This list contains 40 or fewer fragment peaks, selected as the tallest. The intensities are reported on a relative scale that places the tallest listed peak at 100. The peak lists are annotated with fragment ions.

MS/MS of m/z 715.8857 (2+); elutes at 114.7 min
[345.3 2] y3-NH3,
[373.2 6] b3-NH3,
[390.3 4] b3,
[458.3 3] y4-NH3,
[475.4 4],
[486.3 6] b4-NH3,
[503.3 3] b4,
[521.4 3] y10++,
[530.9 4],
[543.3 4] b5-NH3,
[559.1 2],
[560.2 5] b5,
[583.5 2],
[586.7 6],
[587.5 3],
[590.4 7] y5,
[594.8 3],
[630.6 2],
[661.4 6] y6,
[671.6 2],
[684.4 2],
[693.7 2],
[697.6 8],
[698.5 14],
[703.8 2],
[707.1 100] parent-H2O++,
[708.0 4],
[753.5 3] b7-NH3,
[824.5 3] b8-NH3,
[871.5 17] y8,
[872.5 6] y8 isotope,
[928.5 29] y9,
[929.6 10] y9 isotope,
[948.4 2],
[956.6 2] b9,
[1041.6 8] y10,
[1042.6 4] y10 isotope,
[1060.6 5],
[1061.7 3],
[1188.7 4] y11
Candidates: {"QNFLGPLADLQSK": "near certain, 99%"}
PTMs: none | Elemental formula: C64H103N17O20 | Calculated mass: 1429.7565 Da | Precursor mass error: +0.2 ppm | Intensity explained: 77% | Bonds covered: 7 of 12 | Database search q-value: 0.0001 | Order not shown by the fragments: Q1-N2, P6-L7, L10-K13

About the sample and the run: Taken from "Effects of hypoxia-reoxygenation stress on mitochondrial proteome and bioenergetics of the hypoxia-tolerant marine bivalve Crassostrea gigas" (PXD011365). Source organism: Magallana gigas. Recorded for this sample: material: gill mitochondria; extract: phosphoprotein-enriched mitochondrial proteins. The protease here was trypsin. Fragmentation method: CID. Fragment tolerance: 0.5 m/z.